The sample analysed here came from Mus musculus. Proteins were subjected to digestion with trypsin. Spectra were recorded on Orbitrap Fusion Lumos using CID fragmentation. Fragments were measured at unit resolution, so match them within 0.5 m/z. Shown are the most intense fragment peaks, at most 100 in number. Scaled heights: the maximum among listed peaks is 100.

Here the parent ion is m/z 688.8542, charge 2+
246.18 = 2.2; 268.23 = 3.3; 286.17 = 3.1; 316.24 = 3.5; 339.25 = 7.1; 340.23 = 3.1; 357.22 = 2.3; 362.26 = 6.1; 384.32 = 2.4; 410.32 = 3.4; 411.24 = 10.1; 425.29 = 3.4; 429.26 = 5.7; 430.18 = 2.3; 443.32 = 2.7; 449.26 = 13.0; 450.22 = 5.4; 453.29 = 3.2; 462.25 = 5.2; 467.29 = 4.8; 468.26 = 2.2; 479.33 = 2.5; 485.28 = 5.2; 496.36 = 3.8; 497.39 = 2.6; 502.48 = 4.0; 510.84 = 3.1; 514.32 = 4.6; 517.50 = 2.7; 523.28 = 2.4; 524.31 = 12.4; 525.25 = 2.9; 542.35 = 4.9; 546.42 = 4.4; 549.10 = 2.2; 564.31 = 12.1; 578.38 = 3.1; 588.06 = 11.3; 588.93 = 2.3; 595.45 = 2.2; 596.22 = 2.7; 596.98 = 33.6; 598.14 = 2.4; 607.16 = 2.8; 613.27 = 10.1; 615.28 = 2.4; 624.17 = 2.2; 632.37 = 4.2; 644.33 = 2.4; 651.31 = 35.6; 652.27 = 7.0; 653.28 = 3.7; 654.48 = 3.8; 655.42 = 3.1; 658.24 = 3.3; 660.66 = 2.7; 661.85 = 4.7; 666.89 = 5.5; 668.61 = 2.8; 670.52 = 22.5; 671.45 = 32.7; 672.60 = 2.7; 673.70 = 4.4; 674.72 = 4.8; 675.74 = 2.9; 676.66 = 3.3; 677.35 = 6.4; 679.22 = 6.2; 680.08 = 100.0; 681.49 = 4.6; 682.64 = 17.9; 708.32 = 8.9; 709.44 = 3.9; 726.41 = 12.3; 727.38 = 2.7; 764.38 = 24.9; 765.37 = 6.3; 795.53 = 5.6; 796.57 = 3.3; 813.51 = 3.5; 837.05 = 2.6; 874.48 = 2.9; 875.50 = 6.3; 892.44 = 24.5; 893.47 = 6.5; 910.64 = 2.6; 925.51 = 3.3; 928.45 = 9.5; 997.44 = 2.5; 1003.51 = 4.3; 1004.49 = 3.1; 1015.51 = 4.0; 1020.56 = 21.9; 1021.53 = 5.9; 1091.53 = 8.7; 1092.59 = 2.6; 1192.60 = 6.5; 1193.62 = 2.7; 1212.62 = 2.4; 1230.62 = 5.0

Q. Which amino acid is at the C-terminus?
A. K, that is, lysine.

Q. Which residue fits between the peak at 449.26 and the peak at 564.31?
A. That is a gap of 115.05, so it matches aspartate (D) (residue mass 115.03).

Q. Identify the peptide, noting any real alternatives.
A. LATAQQLSDSSQK
Conf.: secure, 99%
Could also be: none in contention

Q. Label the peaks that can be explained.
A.
m/z 362.26: y3
m/z 449.26: y4
m/z 564.31: y5
m/z 651.31: y6
m/z 764.38: y7
m/z 892.44: y8
m/z 1020.56: y9
m/z 1091.53: y10
m/z 1192.60: y11
m/z 596.98: y11 2+
m/z 286.17: b3
m/z 357.22: b4
m/z 485.28: b5
m/z 613.27: b6
m/z 726.41: b7
m/z 813.51: b8
m/z 928.45: b9
m/z 1015.51: b10
m/z 1230.62: b12
m/z 874.48: y8-H2O
m/z 1003.51: y9-NH3
m/z 588.06: y11-H2O 2+
m/z 268.23: b3-H2O
m/z 339.25: b4-H2O
m/z 467.29: b5-H2O
m/z 708.32: b7-H2O
m/z 795.53: b8-H2O
m/z 997.44: b10-H2O
m/z 1212.62: b12-H2O
m/z 680.08: parent-H2O 2+
m/z 450.22: y4 isotope
m/z 652.27: y6 isotope
m/z 727.38: b7 isotope
m/z 765.37: y7 isotope
m/z 796.57: b8-H2O isotope
m/z 893.47: y8 isotope
m/z 1004.49: y9-NH3 isotope
m/z 1021.53: y9 isotope
m/z 1092.59: y10 isotope
m/z 1193.62: y11 isotope

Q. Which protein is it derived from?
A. Rho GTPase-activating protein 20 (Arhgap20, Q6IFT4), residues 314 to 326.

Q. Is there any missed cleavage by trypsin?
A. No site was missed.

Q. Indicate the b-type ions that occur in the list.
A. b3, b4, b5, b6, b7, b8, b9, b10 and b12.